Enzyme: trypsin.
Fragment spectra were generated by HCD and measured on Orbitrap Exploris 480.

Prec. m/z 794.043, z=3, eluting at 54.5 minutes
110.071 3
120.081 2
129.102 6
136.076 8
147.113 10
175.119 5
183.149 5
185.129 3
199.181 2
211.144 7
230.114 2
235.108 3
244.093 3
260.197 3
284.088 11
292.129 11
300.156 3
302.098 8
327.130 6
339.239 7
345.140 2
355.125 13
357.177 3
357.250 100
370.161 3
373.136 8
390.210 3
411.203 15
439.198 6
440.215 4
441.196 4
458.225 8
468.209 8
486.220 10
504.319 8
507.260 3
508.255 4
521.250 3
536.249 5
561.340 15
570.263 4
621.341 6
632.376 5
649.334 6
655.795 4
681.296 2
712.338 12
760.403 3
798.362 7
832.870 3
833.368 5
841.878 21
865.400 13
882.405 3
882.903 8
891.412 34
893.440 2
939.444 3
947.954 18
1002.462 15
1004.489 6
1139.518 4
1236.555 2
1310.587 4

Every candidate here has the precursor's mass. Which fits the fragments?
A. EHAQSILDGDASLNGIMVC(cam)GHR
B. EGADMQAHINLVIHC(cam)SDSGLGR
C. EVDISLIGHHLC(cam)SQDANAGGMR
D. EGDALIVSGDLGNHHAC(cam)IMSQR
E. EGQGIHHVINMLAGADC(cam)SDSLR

D

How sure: firm, 99%
Assigned peaks:
110.071: imm. H
175.119: y1
185.129: int. AL
244.093: int. GDA
284.088: b3-18
300.156: int. DAL
302.098: b3
345.140: a4
355.125: b4-18
357.177: int. GDAL
373.136: b4
390.210: y3
458.225: a5
468.209: b5-18
486.220: b5
521.250: y4
570.263: y9^2
655.795: y11^2
712.338: y12^2
798.362: y14^2
832.870: y15-18^2
833.368: y15-17^2
841.878: y15^2
865.400: y7
882.405: y16-18^2
882.903: y16-17^2
891.412: y16^2
939.444: b10-18
947.954: y17^2
1002.462: y8
1004.489: y18^2
1139.518: y9
1310.587: y11